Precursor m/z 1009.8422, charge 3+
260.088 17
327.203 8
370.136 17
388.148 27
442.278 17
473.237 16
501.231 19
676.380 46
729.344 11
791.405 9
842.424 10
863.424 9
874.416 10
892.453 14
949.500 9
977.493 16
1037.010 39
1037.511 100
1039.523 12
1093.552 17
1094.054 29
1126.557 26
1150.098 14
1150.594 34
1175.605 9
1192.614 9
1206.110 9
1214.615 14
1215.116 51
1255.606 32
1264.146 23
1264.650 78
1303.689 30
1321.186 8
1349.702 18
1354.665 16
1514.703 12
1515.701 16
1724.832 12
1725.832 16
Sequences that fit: unknown
Neutral mass: 3026.505 Da

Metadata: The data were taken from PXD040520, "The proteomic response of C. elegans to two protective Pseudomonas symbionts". The sample material stems from Caenorhabditis elegans. The proteins had been digested by trypsin. Fragmentation: HCD; instrument: Orbitrap Fusion Lumos.